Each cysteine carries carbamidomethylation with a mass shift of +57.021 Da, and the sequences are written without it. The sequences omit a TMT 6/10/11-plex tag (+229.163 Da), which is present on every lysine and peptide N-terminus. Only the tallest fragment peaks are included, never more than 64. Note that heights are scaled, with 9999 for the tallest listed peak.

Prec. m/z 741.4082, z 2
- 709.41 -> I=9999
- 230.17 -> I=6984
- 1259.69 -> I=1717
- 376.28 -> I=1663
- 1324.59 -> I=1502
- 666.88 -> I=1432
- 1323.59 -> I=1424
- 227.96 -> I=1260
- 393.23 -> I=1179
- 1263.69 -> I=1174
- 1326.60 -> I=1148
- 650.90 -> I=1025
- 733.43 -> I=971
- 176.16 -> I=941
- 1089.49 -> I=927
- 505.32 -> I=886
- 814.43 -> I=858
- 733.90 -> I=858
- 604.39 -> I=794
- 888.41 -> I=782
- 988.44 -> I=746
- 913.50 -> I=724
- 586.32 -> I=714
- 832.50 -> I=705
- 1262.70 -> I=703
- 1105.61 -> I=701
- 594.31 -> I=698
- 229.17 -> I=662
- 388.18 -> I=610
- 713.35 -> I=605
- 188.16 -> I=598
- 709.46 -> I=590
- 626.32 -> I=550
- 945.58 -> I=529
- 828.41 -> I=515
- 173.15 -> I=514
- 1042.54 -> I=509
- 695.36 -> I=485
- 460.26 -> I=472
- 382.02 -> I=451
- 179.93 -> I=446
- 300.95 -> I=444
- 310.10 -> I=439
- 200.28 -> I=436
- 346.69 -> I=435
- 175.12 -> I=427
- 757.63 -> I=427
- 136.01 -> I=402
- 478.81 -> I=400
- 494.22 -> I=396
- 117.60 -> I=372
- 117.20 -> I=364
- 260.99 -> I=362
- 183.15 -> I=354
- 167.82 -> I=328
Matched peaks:
376.28	y1+
505.32	y2+
604.39	y3+
733.43	y4+
832.50	y5+
945.58	y6+
1105.61	y7+
586.32	b3-CH4SO+
814.43	b5-CH4SO+
913.50	b6-CH4SO+
1042.54	b7-CH4SO+
709.41	prec-CH4SO++
230.17	tag ion
Proposed peptides:
1) M(ox)CLVEVEK (prob. 0.90)
Mods: oxidation on M1; Precursor error: -1.1 ppm; Bonds covered: 7 of 7; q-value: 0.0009; Precursor neutral mass: 1480.802 Da

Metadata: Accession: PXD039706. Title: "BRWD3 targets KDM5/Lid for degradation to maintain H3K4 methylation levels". The sample originates from Drosophila melanogaster. Conditions of this sample: material: embryos; time: 18-24 h after egg laying; extract: anti-HA immunoprecipitation; mixed conditions: BRWD3-HA IP and Oregon-R control IP, 3 replicates each. Digestion enzyme: trypsin. How were the spectra acquired? On Orbitrap Fusion, using HCD.